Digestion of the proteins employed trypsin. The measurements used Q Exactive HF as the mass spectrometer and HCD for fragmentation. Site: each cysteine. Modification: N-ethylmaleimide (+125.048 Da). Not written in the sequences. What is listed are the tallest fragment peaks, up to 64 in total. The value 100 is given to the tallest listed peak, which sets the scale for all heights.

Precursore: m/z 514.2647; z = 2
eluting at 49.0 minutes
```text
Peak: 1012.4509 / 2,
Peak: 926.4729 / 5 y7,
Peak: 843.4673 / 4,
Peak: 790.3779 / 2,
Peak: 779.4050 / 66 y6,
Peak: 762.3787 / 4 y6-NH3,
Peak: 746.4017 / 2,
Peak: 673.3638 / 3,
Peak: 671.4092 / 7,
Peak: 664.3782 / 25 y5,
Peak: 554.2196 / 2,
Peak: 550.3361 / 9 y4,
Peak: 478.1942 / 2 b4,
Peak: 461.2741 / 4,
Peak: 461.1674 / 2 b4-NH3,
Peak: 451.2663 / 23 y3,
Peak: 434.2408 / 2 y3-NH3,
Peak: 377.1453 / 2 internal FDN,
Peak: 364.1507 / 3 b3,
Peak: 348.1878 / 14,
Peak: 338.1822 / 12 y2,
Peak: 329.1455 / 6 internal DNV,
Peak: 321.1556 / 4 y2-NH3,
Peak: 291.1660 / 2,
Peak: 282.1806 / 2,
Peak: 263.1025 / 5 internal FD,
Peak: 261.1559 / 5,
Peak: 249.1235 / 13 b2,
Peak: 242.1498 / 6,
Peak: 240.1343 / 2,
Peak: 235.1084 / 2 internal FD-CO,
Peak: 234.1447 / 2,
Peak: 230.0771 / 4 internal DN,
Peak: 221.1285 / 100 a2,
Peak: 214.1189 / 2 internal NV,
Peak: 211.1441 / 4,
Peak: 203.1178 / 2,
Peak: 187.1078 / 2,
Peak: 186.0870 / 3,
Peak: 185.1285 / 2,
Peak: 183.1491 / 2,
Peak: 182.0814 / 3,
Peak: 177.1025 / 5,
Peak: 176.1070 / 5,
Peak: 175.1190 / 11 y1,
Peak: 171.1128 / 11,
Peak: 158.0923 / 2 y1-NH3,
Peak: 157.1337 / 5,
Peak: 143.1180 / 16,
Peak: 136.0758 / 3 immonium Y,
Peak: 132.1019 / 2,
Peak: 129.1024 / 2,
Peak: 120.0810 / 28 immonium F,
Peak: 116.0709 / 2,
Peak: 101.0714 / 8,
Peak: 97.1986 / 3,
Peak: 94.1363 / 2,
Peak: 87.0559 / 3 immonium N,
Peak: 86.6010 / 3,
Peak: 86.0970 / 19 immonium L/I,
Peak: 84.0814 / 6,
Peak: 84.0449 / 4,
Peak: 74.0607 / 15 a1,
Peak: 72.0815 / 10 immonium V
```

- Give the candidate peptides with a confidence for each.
  TFDNVIYR
Assignment confidence: very strong, 99%

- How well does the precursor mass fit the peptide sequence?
  m/z calculated: 514.2640. Resulting error: +1.4 ppm.